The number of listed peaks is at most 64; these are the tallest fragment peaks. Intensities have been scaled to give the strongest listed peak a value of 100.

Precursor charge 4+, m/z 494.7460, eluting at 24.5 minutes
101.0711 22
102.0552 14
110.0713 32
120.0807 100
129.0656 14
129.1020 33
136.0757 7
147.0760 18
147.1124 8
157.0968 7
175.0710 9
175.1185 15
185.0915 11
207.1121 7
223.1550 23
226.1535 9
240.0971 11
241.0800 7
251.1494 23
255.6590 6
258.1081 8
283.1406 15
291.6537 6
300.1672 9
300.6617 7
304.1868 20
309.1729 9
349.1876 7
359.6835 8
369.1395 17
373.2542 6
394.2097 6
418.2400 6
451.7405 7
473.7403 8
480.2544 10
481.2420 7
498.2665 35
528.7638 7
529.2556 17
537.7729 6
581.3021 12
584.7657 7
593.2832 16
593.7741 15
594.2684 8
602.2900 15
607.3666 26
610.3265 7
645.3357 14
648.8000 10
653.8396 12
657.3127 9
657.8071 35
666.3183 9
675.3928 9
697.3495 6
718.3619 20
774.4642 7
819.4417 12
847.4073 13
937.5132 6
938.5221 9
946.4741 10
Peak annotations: 147.11 (y1); 418.24 (y3); 581.30 (y4); 718.36 (y5); 359.68 (y5^2+); 847.41 (y6); 283.14 (y6^3+); 946.47 (y7); 473.74 (y7^2+); 537.77 (y8^2+); 602.29 (y9^2+); 666.32 (y10^2+); 226.15 (b2); 498.27 (b5); 645.34 (b6); 129.10 (y1-H2O); 528.76 (y8-H2O^2+); 529.26 (y8-NH3^2+); 593.28 (y9-H2O^2+); 593.77 (y9-NH3^2+); 657.31 (y10-H2O^2+); 657.81 (y10-NH3^2+); 394.21 (b4-NH3); 480.25 (b5-H2O); 481.24 (b5-NH3); 240.10 (int QE-H2O); 258.11 (int QE); 101.07 (imm Q); 102.06 (imm E); 110.07 (imm H); 120.08 (imm F); 136.08 (imm Y)
Proposed sequence: KPGQSFQEQVEHYRDK (99%)
Mods: none
Molecular formula: C86H130N26O28
Precursor mass error: +0.1 ppm
Matched intensity: 61%
Bonds covered: 11 of 15
Species: Homo sapiens

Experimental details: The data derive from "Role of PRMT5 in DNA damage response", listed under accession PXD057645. Material from Homo sapiens was analysed. Recorded for this sample: treatment: untreated. The proteins were cleaved with trypsin. The fragmentation method was HCD, and the measurements were made on Orbitrap Exploris 240.